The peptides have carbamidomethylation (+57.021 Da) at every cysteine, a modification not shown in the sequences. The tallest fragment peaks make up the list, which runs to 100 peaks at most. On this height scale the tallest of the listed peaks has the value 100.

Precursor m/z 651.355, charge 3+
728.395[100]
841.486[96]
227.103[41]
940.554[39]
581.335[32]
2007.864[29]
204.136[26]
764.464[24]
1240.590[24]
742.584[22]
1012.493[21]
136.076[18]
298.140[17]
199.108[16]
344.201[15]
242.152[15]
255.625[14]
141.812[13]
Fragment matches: 204.136 -> y_2 +GK, 581.335 -> y_5 +TYL, 728.395 -> y_6 +F, 841.486 -> y_7 +L, 940.554 -> y_8 +V, 242.152 -> b_2 +LQ, 1012.493 -> b_10, 199.108 -> PE-28 internal, 227.103 -> PE internal, 298.140 -> PEA internal, 136.076 -> imm. Y
Likeliest peptide: LQSGELSPEAVLFTYLGK
Estimated probability: 0.90
Modified residues: none; Explained intensity: 75%; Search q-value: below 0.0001; Neutral mass: 1951.043 Da

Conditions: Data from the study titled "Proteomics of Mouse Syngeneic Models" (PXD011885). The sample was prepared from Mus musculus. Recorded for this sample: strain: A20; tumor type: B cell lymphoma; extract: membrane-enriched fraction. Enzyme used for proteolysis: trypsin. Mass spectrometer: Q Exactive. Fragmentation method: HCD.